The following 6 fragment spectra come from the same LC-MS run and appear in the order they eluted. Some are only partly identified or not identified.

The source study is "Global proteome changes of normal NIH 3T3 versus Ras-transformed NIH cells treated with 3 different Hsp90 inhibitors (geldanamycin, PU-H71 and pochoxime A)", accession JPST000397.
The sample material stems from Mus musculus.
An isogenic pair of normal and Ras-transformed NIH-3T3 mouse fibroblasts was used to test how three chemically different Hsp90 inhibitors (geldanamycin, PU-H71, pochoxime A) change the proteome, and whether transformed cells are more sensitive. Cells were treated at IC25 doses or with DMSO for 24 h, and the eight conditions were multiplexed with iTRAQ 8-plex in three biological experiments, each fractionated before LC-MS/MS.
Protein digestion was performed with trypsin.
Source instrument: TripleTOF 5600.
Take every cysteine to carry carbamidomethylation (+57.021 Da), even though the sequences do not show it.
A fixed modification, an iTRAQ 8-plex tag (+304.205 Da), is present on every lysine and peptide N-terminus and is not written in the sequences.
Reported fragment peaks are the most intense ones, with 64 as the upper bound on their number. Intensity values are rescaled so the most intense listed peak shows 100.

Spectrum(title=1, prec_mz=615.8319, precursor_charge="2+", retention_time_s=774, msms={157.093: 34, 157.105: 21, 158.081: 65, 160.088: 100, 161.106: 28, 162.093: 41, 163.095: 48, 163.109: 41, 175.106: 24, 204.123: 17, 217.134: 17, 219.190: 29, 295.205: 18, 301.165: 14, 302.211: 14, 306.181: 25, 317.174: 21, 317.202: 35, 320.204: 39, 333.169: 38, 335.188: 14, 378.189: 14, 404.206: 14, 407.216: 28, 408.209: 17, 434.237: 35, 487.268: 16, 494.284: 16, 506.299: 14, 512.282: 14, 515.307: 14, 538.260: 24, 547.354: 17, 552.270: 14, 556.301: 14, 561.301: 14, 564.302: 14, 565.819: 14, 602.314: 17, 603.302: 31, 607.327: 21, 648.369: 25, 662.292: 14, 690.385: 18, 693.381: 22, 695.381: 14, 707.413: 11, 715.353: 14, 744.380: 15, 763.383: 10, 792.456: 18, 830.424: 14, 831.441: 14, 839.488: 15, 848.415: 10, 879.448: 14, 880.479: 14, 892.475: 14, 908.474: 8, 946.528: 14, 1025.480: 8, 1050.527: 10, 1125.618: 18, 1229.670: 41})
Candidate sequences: unidentified

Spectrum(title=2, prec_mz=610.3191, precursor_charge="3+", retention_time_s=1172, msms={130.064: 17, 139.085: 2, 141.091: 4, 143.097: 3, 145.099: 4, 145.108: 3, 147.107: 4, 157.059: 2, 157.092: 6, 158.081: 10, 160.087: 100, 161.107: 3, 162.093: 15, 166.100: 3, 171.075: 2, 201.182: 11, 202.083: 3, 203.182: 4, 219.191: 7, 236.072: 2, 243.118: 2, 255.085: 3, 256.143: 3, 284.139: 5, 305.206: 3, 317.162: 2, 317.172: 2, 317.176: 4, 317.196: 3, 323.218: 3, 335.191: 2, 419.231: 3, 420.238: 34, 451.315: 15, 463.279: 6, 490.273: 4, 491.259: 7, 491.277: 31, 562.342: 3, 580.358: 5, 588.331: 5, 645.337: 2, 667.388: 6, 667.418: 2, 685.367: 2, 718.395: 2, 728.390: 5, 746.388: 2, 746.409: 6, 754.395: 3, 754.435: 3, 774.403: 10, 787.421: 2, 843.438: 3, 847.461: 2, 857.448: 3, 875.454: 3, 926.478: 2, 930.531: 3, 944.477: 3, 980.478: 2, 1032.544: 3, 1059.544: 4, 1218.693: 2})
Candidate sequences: no confident match

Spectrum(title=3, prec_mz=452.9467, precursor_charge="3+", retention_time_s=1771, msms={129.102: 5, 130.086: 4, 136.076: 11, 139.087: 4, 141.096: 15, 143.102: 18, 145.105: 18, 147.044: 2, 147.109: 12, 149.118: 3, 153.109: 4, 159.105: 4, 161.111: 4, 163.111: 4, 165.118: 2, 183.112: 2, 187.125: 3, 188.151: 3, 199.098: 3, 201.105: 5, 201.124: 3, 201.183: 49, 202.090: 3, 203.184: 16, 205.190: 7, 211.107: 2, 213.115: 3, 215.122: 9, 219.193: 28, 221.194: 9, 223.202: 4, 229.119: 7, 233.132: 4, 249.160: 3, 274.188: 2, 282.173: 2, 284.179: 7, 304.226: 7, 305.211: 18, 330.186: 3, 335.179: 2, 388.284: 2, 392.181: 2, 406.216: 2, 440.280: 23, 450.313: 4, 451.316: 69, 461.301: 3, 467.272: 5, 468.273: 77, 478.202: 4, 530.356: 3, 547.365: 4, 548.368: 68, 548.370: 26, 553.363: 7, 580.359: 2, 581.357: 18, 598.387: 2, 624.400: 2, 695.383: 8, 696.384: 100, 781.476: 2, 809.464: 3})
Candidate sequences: unassigned

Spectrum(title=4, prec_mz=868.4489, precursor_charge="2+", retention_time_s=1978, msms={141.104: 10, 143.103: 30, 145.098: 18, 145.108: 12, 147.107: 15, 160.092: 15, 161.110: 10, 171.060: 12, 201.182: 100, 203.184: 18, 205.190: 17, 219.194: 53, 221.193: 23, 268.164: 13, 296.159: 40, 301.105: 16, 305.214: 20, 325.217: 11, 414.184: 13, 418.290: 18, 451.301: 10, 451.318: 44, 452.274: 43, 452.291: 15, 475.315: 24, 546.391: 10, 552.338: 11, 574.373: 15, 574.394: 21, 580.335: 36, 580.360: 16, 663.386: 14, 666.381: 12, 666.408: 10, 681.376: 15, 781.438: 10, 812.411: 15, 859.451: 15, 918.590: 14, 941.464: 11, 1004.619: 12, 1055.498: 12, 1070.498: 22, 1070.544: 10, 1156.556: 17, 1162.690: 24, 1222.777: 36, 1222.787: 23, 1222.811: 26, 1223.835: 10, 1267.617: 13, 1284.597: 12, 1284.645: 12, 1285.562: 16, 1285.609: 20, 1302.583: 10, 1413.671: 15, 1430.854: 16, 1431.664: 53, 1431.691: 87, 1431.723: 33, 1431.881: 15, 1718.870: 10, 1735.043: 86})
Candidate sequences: no reliable match

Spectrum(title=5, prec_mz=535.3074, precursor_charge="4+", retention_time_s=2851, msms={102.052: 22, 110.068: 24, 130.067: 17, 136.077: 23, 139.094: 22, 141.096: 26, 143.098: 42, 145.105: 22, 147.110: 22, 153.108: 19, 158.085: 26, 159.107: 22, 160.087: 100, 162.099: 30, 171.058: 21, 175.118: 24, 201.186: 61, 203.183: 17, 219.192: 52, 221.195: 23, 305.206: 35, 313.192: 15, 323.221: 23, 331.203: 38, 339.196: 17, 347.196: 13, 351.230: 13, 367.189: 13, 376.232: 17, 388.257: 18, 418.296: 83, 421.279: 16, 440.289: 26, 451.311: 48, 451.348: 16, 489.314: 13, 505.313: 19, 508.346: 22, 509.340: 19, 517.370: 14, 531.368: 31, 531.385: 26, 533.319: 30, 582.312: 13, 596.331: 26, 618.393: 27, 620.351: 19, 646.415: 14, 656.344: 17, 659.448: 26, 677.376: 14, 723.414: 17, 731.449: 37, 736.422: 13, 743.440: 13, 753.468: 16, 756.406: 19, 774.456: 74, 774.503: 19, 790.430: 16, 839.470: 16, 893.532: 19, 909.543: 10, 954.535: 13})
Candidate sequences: no peptide assigned

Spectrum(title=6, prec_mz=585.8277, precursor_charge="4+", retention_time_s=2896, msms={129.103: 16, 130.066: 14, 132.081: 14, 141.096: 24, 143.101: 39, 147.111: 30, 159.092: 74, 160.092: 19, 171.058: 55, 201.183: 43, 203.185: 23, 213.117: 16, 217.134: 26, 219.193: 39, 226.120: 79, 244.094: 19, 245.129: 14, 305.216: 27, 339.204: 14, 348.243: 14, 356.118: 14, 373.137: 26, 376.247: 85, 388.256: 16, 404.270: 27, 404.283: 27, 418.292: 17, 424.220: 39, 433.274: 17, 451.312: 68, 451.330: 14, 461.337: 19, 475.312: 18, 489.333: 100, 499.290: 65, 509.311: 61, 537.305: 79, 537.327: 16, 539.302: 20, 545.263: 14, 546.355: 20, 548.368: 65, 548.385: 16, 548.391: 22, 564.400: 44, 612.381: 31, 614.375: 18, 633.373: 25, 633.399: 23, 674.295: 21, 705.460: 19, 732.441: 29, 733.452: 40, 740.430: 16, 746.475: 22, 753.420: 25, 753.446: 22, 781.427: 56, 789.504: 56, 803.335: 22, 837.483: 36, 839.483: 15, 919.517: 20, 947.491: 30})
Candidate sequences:
1. AAVWEVDFPDVSRLK (moderate, 70%)
Annotated peaks: 451.312 = y1 +K, 564.400 = y2 +L, 404.270 = y4++ +SR, 633.373 = y8++, 740.430 = y10++ +VD, 376.247 = b1 +A, 546.355 = b3 +AV, 732.441 = b4 +W, 159.092 = imm(W)